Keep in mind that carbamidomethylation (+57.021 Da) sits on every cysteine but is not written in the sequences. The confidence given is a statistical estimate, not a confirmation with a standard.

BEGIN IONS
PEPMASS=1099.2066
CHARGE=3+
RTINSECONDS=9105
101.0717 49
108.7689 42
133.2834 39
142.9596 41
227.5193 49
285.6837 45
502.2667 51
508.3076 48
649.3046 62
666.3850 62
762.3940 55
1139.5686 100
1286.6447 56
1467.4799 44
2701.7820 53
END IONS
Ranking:
1. LIM[Oxidation]GAM[Oxidation]IQSLQQLTGDNYFFYYGTTIFK 90%
Mods: oxidation on M3 and oxidation on M6 | Calculated mass: 3294.5981 Da | Error: -0.0 ppm | Precursor neutral mass: 3294.598 Da | Residues the ladder does not order: L1-A5, Q8-Y18, F20-Y22, G23-T24, T25-K28
Assigned peaks: 508.3076 -> y4, 666.3850 -> y6, 1139.5686 -> y9, 1286.6447 -> y10, 502.2667 -> b5, 649.3046 -> b6, 762.3940 -> b7, 101.0717 -> immonium Q

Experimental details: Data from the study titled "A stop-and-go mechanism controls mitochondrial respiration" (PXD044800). Origin (species): Saccharomyces cerevisiae. Recorded for this sample: material: mitochondria. enzyme=trypsin. Data were collected on Orbitrap Exploris 480.